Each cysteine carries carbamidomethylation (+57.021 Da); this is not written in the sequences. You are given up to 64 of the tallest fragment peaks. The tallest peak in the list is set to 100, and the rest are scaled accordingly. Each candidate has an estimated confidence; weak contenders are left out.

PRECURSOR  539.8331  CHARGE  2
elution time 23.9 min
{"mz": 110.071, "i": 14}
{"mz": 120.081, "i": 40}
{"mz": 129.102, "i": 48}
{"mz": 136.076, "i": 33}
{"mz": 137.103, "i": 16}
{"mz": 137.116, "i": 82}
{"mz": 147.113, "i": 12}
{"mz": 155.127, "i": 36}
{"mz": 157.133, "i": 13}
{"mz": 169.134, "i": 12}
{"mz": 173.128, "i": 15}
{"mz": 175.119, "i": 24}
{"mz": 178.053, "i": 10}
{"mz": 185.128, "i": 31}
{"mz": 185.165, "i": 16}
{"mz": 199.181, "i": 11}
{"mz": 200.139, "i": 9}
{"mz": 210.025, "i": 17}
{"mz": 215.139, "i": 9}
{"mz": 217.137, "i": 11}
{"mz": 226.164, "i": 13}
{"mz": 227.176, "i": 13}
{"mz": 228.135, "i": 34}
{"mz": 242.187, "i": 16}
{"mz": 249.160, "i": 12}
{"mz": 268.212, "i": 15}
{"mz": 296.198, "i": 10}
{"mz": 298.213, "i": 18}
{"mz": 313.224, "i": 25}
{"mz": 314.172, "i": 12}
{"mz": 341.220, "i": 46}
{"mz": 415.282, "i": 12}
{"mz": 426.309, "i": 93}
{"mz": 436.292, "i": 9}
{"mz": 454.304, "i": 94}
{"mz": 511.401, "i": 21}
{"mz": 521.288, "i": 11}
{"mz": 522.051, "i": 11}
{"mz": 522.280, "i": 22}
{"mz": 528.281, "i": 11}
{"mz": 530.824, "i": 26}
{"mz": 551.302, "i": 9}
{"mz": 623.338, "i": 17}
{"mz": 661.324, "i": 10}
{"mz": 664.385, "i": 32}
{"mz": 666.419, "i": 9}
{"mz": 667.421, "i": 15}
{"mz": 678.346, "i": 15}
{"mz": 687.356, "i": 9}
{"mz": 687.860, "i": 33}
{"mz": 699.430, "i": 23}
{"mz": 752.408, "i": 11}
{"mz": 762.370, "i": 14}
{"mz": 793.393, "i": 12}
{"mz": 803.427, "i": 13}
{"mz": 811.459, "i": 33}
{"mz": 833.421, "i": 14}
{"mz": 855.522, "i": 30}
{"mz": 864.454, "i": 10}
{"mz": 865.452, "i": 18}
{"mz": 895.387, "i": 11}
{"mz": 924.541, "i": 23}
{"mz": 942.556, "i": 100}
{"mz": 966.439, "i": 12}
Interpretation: K(+8)SGVGNIFIK(+8)
Confidence: 99%
Not ruled out: n/a
Bonds covered: 7 of 9
Peak annotations:
  120.081 F immonium
  137.116 y1-H2O
  155.127 y1
  268.212 y2
  415.282 y3
  530.824 parent-H2O++
  551.302 b6
  664.385 b7
  699.430 y6
  811.459 b8
  855.522 y8
  924.541 b9
  942.556 y9

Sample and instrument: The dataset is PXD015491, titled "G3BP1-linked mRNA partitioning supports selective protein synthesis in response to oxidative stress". Sample species: Homo sapiens. The study asks how the stress granule nucleator G3BP1 partitions mRNAs and proteins under arsenite-induced oxidative stress in prostate cancer PC-3 cells. For proteomics, APEX proximity labelling compared heavy SILAC cells expressing APEX-G3BP1 with light SILAC cells expressing empty APEX vector, with or without arsenite. Biotinylated proteins were pulled down with streptavidin and the light and heavy samples were mixed per run. Conditions of this sample: strain: PC-3; material: cells; extract: streptavidin pull-down of APEX-biotinylated proteins; silac mix: light empty-vector APEX control and heavy APEX-G3BP1. Digestion was done with trypsin. Measured on Orbitrap Fusion Lumos (HCD).